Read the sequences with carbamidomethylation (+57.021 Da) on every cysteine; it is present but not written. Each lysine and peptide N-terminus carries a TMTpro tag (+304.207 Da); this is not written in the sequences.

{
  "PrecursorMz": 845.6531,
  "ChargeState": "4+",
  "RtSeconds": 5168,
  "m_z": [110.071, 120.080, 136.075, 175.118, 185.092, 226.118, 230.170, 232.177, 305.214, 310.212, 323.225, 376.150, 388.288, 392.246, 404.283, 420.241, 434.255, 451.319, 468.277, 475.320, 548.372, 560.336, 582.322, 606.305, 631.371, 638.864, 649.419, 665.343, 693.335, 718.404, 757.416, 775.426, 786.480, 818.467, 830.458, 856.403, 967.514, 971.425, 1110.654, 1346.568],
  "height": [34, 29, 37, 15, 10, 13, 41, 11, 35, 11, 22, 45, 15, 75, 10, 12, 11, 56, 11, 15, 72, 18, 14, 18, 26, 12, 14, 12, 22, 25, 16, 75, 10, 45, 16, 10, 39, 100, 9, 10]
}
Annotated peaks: 110.071 [imm H], 120.080 [imm F], 136.075 [imm Y], 226.118 [int(PQ)], 305.214 [tag ion], 376.150 [int(YDP)], 392.246 [a1], 420.241 [b1], 451.319 [y1], 548.372 [y2], 606.305 [b3], 649.419 [y3], 665.343 [a4], 693.335 [b4], 786.480 [y4], 856.403 [b5], 971.425 [b6], 1110.654 [y7], 1346.568 [b9]
Sequence: DGESYDPYDFSEAETQMPQVHTPK
Estimated probability: 90%
Next best: none close
Modifications: only the fixed ones
Elemental formula: C136[13C]14H221N31[15N]4O51S
Monoisotopic mass: 3378.5847 Da
Mass error: -0.4 ppm
Share of listed intensity explained: 57%
Protein: DNA replication licensing factor MCM3 (Mcm3, P25206)
Protein positions: 698-721
Stretches of unproven order: G2-E3, P7-D9, F10-M17, P18-V20

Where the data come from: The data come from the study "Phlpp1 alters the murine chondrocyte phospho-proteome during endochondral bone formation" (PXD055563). Species sampled: Mus musculus. Sample conditions: material: chondrocytes; extract: total protein (unenriched); fraction: 02. Digest: trypsin. Instrument used: Orbitrap Fusion Lumos.